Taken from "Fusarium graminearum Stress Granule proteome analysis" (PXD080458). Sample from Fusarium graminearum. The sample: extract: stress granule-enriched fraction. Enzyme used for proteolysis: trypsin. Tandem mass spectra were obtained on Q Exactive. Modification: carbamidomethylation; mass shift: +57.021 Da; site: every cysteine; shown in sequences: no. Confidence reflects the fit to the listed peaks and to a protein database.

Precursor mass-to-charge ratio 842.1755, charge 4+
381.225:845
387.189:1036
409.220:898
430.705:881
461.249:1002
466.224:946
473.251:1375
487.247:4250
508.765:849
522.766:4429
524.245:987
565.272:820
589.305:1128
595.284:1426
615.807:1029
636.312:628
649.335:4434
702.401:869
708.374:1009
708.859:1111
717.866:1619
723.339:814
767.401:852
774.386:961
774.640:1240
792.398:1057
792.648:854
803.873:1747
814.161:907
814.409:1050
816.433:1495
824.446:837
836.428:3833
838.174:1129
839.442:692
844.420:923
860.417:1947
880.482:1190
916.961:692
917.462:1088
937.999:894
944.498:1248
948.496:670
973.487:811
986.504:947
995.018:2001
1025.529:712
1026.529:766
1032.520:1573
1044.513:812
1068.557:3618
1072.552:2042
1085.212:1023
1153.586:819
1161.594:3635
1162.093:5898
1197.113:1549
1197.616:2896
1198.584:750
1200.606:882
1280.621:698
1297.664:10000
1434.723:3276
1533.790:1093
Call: ISAHDALQHAWFNDLLVHPQQQNLQSQAR - 99%
Calculated monoisotopic mass: 3364.6814 Da
Explained intensity: 77%
Backbone bonds with an ion: 22 of 28
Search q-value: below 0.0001
Species: Gibberella zeae
Observed mass: 3364.673 Da
Residues whose order the peaks leave open: I1-A3, N23-L24, S26-R29
Identified fragments: 461.249 (y4), 589.305 (y5), 816.433 (y7), 944.498 (y8), 1072.552 (y9), 1200.606 (y10), 1297.664 (y11), 649.335 (y11++), 1434.723 (y12), 717.866 (y12++), 1533.790 (y13), 767.401 (y13++), 880.482 (y15++), 937.999 (y16++), 995.018 (y17++), 1068.557 (y18++), 1161.594 (y19++), 1197.113 (y20++), 986.504 (y25+++), 774.386 (y26++++), 409.220 (b4), 524.245 (b5), 595.284 (b6), 708.374 (b7), 836.428 (b8), 973.487 (b9), 487.247 (b9++), 522.766 (b10++), 615.807 (b11++), 803.873 (b14++), 860.417 (b15++), 916.961 (b16++), 708.859 (y12-H2O++), 381.225 (a4), 774.640 (y26++++ iso1), 917.462 (b16++ iso1), 1162.093 (y19++ iso1), 1197.616 (y20++ iso1)